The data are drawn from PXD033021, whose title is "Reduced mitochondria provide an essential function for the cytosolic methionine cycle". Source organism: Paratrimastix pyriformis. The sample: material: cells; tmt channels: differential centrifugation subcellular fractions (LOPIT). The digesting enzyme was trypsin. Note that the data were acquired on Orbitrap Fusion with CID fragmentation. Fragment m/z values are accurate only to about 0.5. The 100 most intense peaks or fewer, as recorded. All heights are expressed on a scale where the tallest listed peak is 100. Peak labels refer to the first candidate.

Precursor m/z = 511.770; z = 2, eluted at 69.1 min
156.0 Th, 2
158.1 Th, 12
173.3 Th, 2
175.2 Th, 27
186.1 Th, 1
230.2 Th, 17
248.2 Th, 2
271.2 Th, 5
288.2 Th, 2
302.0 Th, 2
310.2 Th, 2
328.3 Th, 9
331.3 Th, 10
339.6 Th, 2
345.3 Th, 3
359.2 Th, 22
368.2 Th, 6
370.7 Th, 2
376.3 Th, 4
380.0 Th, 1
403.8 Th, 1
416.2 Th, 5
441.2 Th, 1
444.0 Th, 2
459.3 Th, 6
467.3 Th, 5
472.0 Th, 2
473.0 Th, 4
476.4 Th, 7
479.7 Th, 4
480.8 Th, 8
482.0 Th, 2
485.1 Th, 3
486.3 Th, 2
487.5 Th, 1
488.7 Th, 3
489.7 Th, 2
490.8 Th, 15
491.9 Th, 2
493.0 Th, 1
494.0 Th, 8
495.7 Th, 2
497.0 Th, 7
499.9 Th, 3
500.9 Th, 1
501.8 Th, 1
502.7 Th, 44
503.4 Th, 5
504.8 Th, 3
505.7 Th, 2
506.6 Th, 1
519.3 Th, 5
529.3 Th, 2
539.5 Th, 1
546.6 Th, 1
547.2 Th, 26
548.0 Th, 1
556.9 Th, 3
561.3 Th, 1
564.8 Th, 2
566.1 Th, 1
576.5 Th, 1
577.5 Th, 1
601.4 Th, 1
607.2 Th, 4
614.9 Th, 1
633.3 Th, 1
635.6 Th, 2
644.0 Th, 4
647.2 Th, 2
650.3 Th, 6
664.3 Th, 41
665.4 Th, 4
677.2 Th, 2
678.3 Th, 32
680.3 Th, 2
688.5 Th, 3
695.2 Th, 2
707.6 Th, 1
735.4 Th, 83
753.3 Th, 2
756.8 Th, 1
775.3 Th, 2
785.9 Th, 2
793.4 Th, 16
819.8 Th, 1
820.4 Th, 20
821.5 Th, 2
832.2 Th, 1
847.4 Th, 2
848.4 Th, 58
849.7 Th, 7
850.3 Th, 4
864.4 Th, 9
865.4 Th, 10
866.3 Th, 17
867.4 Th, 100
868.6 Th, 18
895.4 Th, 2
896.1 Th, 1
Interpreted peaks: 175.2 y1 +R, 345.3 y3 +GL, 476.4 y4 +M, 607.2 y5 +M, 664.3 y6 +G, 359.2 b1 +(tmt)-E, 416.2 b2 +G, 547.2 b3 +M, 678.3 b4 +M, 735.4 b5 +G, 848.4 b6 +L, 158.1 y1-NH3, 271.2 y2-NH3, 328.3 y3-NH3, 459.3 y4-NH3, 331.3 a1, 519.3 a3, 502.7 parent-H2O^2, 665.4 y6 iso1
Suggested sequence: (tmt)-EGMMGLR (99%)
Molecular formula: C39[13C]4H76N11[15N]O12S2
Theoretical neutral mass: 1021.5252 Da
Intensity explained: 50%
Protein's organism: Paratrimastix pyriformis